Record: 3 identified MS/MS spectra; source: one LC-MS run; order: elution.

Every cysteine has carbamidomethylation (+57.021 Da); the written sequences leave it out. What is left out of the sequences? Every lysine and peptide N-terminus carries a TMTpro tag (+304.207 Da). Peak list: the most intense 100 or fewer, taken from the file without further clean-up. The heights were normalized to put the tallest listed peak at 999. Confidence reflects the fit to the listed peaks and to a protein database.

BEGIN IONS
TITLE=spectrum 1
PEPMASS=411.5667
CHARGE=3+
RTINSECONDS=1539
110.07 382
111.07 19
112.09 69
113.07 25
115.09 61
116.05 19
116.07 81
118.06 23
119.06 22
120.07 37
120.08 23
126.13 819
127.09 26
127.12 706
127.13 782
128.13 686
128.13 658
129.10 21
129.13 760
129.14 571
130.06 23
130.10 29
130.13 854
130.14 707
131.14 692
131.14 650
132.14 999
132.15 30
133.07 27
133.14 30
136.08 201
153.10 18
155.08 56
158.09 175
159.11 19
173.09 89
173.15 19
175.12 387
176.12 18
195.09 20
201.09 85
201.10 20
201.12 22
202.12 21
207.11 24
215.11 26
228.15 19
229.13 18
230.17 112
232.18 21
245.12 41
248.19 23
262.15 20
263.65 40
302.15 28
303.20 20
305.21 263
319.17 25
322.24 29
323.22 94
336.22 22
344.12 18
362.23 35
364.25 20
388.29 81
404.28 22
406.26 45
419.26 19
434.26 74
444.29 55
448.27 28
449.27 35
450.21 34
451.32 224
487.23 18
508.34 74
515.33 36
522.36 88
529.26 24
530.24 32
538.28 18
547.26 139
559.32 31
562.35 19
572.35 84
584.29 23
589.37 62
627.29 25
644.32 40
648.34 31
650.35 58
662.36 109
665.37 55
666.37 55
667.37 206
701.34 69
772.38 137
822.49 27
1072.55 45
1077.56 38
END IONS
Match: RAGPPMGSR [0.99]
Elemental formula: C45[13C]7H90N16[15N]2O14S | Error: +0.2 ppm | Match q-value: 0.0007
Identified fragments:
m/z 112.09: imm R-17
m/z 126.13: reporter ion
m/z 127.12: reporter ion
m/z 127.13: reporter ion
m/z 128.13: reporter ion
m/z 128.13: reporter ion
m/z 129.13: reporter ion
m/z 129.14: reporter ion
m/z 130.13: reporter ion
m/z 130.14: reporter ion
m/z 131.14: reporter ion
m/z 131.14: reporter ion
m/z 132.14: reporter ion
m/z 132.15: reporter ion
m/z 133.14: reporter ion
m/z 158.09: y1-17
m/z 175.12: y1
m/z 176.12: y1 M+1
m/z 245.12: y2-17
m/z 262.15: y2
m/z 302.15: y3-17
m/z 305.21: cleaved tag
m/z 319.17: y3
m/z 450.21: y4
m/z 515.33: b2-17
m/z 529.26: y5-18
m/z 530.24: y5-17
m/z 547.26: y5
m/z 572.35: b3-17
m/z 589.37: b3
m/z 627.29: y6-17
m/z 644.32: y6
m/z 701.34: y7
m/z 772.38: y8

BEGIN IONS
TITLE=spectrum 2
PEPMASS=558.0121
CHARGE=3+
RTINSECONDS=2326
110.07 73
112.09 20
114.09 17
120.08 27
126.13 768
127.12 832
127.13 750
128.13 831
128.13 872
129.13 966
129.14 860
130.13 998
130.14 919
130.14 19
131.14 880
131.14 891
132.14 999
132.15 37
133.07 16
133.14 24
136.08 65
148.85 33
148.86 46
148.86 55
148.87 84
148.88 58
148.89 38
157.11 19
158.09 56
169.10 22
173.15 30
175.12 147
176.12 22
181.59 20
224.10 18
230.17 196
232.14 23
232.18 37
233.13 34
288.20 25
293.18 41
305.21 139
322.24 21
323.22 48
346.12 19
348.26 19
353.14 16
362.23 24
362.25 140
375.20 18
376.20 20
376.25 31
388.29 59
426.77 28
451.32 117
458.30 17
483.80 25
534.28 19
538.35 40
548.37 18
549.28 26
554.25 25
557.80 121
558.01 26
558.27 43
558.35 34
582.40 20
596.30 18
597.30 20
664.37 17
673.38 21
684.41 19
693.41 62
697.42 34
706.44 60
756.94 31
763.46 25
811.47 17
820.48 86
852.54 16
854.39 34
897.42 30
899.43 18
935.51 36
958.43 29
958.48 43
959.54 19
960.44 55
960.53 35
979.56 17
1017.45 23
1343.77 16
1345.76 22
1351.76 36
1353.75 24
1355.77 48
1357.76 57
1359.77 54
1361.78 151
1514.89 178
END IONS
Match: KDGGPASK [0.90]
Elemental formula: C55[13C]21H129N13[15N]6O21 | Error: +0.5 ppm | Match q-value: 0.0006 | Protein's organism: Mus musculus
Identified fragments:
m/z 126.13: reporter ion
m/z 127.12: reporter ion
m/z 127.13: reporter ion
m/z 128.13: reporter ion
m/z 128.13: reporter ion
m/z 129.13: reporter ion
m/z 129.14: reporter ion
m/z 130.13: reporter ion
m/z 130.14: reporter ion
m/z 130.14: reporter ion
m/z 131.14: reporter ion
m/z 131.14: reporter ion
m/z 132.14: reporter ion
m/z 132.15: reporter ion
m/z 133.14: reporter ion
m/z 305.21: cleaved tag
m/z 426.77: b2^2
m/z 451.32: y1
m/z 483.80: b4^2
m/z 538.35: y2
m/z 558.01: p^3
m/z 706.44: y4
m/z 763.46: y5
m/z 820.48: y6
m/z 852.54: b2
m/z 935.51: y7

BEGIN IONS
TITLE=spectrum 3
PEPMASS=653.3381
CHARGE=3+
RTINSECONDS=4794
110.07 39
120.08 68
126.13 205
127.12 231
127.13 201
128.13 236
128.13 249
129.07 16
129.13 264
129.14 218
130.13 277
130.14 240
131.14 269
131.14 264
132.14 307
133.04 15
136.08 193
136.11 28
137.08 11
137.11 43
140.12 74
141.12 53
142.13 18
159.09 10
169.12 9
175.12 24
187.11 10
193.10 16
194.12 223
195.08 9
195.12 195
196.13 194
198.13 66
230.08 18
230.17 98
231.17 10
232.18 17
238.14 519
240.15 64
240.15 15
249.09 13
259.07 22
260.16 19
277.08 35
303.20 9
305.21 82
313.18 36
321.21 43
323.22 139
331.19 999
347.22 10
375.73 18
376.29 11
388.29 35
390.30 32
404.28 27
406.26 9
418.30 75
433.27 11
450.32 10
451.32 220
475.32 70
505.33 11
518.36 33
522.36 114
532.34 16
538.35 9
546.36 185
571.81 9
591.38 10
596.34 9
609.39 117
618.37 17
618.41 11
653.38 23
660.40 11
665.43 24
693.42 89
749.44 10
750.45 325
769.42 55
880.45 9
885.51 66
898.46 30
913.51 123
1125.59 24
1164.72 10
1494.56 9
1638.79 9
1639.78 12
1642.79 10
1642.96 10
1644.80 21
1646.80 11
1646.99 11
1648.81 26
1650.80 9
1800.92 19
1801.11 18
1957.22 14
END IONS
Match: IGAFGYM[+15.9949]ECSAK [0.99]
Elemental formula: C74[13C]14H138N16[15N]4O25S2 | Error: -0.5 ppm | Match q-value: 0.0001 | Protein's organism: Mus musculus
Identified fragments:
m/z 120.08: imm F
m/z 126.13: reporter ion
m/z 127.12: reporter ion
m/z 127.13: reporter ion
m/z 128.13: reporter ion
m/z 128.13: reporter ion
m/z 129.13: reporter ion
m/z 129.14: reporter ion
m/z 130.13: reporter ion
m/z 130.14: reporter ion
m/z 131.14: reporter ion
m/z 131.14: reporter ion
m/z 132.14: reporter ion
m/z 133.04: imm C(cam)
m/z 136.08: imm Y
m/z 137.08: imm Y M+1
m/z 305.21: cleaved tag
m/z 390.30: a1
m/z 418.30: b1
m/z 451.32: y1
m/z 475.32: b2
m/z 505.33: y2-17
m/z 518.36: a3
m/z 522.36: y2
m/z 546.36: b3
m/z 591.38: y3-18
m/z 609.39: y3
m/z 665.43: a4
m/z 693.42: b4
m/z 750.45: b5
m/z 769.42: y4
m/z 880.45: y5-18
m/z 885.51: a6
m/z 898.46: y5
m/z 913.51: b6
m/z 1125.59: b8-64

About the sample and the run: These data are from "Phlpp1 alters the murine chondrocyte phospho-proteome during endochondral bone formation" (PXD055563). Species sampled: Mus musculus. Proteolytic enzyme: trypsin. Data acquired on Orbitrap Fusion Lumos.